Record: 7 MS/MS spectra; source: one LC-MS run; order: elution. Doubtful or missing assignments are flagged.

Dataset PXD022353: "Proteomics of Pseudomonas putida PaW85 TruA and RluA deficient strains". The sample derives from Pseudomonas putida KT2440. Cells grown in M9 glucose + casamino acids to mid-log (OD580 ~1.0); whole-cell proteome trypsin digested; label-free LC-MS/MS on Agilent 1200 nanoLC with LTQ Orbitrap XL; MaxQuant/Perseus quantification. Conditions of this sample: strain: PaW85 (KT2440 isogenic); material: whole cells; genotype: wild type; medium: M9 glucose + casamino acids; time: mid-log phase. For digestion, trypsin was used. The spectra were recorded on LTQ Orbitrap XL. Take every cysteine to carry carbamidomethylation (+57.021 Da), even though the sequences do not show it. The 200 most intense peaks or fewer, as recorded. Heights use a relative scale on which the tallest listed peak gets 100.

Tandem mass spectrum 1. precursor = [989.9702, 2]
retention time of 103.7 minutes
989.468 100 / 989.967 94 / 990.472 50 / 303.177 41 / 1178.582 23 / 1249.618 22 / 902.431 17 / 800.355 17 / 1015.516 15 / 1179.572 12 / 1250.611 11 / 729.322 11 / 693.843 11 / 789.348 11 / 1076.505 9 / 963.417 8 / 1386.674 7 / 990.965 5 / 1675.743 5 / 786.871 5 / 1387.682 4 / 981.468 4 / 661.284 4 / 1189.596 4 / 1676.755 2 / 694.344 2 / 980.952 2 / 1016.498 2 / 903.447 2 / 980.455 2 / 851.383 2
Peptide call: LYEGEHAYILQNEDQR selected as M+1 - almost certain, 99%
Elemental formula: C86H128N24O30; Theoretical neutral mass: 1976.9228 Da; Cleavages seen: 10 of 15; Neutral mass: 1977.926 Da (M+1 peak); Order not fixed by the main ion series: L1-Y2, G4-E5, N12-D14, Q15-R16
Peak labels:
y2+ 303.177
y5+ 661.284
y6+ 789.348
y7+ 902.431
y8+ 1015.516
y9+ 1178.582
y10+ 1249.618
y11+ 1386.674
y11++ 693.843
y13++ 786.871
y14++ 851.383
b6+ 729.322
b7+ 800.355
b8+ 963.417
b9+ 1076.505
b10+ 1189.596
b14+ 1675.743
precursor-H2O++ 980.455
precursor++ 989.468
y11++ isotope 694.344
precursor-H2O++ isotope 980.952
precursor++ isotope 989.967
precursor++ 2nd isotope 990.472
precursor++ 3rd isotope 990.965
y10+ isotope 1250.611
y11+ isotope 1387.682
b14+ isotope 1676.755

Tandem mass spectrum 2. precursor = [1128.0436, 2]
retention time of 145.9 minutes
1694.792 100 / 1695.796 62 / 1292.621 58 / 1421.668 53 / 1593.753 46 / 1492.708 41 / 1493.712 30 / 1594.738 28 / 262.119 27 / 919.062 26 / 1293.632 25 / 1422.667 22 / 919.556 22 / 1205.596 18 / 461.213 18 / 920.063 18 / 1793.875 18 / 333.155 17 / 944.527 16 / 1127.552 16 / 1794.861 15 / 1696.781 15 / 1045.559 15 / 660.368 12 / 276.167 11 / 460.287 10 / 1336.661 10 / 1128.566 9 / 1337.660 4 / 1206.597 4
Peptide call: FNAQVTTAESCTGGGIAEAITR selected as M+1 - almost certain, 99%
Elemental formula: C93H152N28O35S; Theoretical neutral mass: 2253.0696 Da; Cleavages seen: 14 of 21; Neutral mass: 2254.073 Da (M+1 peak); Order not fixed by the main ion series: F1-N2, G13-I16, A17-E18, A19-I20, T21-R22
Peak labels:
y2+ 276.167
y4+ 460.287
y6+ 660.368
y10+ 944.527
y11+ 1045.559
y12+ 1205.596
y13+ 1292.621
y14+ 1421.668
y15+ 1492.708
y16+ 1593.753
y17+ 1694.792
y18+ 1793.875
b2+ 262.119
b3+ 333.155
b4+ 461.213
y12+ isotope 1206.597
y13+ isotope 1293.632
y14+ isotope 1422.667
y15+ isotope 1493.712
y17+ isotope 1695.796

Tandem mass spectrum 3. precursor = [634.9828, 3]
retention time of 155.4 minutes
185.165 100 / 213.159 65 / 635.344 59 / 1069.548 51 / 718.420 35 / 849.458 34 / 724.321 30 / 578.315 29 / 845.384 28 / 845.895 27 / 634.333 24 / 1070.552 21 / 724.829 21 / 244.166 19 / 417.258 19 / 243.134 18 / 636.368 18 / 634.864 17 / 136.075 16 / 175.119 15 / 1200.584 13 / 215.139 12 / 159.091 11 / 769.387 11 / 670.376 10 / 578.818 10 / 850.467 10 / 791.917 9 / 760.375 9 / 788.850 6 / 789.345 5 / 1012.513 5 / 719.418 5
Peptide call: VLLESCMGYMSTLGGKR selected as M+1 - almost certain, 99%
Elemental formula: C80H136N22O25S3; Theoretical neutral mass: 1900.9209 Da; Cleavages seen: 10 of 16; Neutral mass: 1901.927 Da (M+1 peak); Order not fixed by the main ion series: V1-L2, S5-C6, S11-L13, G14-K16
Peak labels:
y1+ 175.119
y4+ 417.258
y7+ 718.420
y8+ 849.458
y9+ 1012.513
y10+ 1069.548
y11+ 1200.584
y13++ 724.321
y14++ 788.850
y15++ 845.384
b2+ 213.159
a2+ 185.165
int(TL) 215.139
int(LE) 243.134
immonium Y 136.075
y7+ isotope 719.418
y13++ isotope 724.829
y14++ isotope 789.345
y8+ isotope 850.467
y10+ isotope 1070.552

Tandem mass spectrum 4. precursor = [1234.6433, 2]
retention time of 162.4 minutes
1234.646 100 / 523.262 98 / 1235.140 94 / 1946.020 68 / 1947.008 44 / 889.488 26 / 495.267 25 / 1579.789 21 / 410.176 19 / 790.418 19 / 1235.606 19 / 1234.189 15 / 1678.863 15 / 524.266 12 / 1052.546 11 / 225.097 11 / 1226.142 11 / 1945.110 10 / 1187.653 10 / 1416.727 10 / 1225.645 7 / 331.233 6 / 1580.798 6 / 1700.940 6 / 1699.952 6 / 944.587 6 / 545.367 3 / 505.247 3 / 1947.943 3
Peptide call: HSANIPAVVYGGN(+0.98)QDAQSLTILAK - more likely than not, 80%; HSANIPAVVYGGNQ(+0.98)DAQSLTILAK - less likely, 5%
The site of the modification is ambiguous.
Neutral mass: 2467.272 Da
Peak labels (best match):
y3+ 331.233
y5+ 545.367
y9+ 944.587
y11+ 1187.653
y14+ 1416.727
y15+ 1579.789
y16+ 1678.863
y19+ 1946.020
b2+ 225.097
b4+ 410.176
b5+ 523.262
b8+ 790.418
b9+ 889.488
b10+ 1052.546
b5-H2O+ 505.247
a5+ 495.267
precursor-H2O++ 1225.645
precursor++ 1234.646
b5+ isotope 524.266
precursor-H2O++ isotope 1226.142
precursor++ isotope 1235.140
y15+ isotope 1580.798
y19+ isotope 1947.008

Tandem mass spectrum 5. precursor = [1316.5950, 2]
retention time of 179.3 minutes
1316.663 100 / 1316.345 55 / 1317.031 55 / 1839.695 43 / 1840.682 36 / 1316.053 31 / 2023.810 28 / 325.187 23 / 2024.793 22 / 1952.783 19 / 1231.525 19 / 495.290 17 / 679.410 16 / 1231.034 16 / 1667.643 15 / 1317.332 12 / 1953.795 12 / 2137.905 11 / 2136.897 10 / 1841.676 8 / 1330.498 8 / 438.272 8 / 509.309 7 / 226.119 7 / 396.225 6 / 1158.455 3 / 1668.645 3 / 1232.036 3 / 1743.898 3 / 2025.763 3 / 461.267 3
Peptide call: GLPGAVIALGDSSYGDTYCGGGEQMR selected as M+1 - about even, 45%; GLPGAVLALGDSSYGDTYCGGGEQMR selected as M+1 - about even, 45%
The I/L forms fit the peaks equally well.
Neutral mass: 2631.175 Da (M+1 peak)
Peak labels (best match):
y10+ 1158.455
y12+ 1330.498
y15+ 1667.643
y17+ 1839.695
y18+ 1952.783
y19+ 2023.810
y20+ 2136.897
y24++ 1231.034
b4+ 325.187
b5+ 396.225
b6+ 495.290
b8+ 679.410
int(PGA) 226.119
int(PGAVI) 438.272
int(PGAVIA) 509.309
y24++ isotope 1231.525
y24++ 2nd isotope 1232.036
y15+ isotope 1668.645
y18+ isotope 1953.795
y20+ isotope 2137.905

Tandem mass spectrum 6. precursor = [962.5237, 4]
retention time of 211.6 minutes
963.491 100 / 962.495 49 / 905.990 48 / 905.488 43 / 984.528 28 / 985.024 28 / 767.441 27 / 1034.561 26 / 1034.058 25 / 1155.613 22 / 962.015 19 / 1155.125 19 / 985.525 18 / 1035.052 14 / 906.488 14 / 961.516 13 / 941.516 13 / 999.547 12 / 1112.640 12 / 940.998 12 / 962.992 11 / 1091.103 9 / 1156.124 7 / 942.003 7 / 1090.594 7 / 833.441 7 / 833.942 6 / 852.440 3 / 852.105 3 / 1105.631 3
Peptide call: RLAPLSEPLQSGSTVEIVSAPGARPNPAWLNFVVSGK selected as M+2 - about even, 60%
Neutral mass: 3846.066 Da (M+2 peak)
Peak labels:
y17++ 905.488
y18++ 940.998
y19++ 984.528
y20++ 1034.058
y21++ 1090.594
y22++ 1155.125
b7+ 767.441
b10+ 1105.631
b16++ 833.441
precursor++++ 962.015
b16++ isotope 833.942
y17++ isotope 905.990
y17++ 2nd isotope 906.488
y19++ isotope 985.024
y19++ 2nd isotope 985.525
y20++ isotope 1034.561
y21++ isotope 1091.103

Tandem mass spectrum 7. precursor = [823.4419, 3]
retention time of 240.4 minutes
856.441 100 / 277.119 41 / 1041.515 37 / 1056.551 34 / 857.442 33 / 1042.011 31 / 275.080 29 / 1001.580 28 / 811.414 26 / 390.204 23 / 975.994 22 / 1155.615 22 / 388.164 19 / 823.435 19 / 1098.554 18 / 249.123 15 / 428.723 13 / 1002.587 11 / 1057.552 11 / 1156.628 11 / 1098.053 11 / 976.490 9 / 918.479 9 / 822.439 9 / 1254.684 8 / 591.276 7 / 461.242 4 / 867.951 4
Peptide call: FELALEDGPLQVVSLPGVFSHGR selected as M+1 - highly likely, 90%
Elemental formula: C113H175N29O33; Theoretical neutral mass: 2466.2907 Da; Cleavages seen: 7 of 22; Neutral mass: 2467.304 Da (M+1 peak); Order not fixed by the main ion series: F1-E2, L5-Q11, S14-L15, P16-R23
Peak labels:
y8+ 856.441
y8++ 428.723
y10+ 1056.551
y11+ 1155.615
y12+ 1254.684
b2+ 277.119
b3+ 390.204
b4+ 461.242
a2+ 249.123
y8+ isotope 857.442
y10+ isotope 1057.552
y11+ isotope 1156.628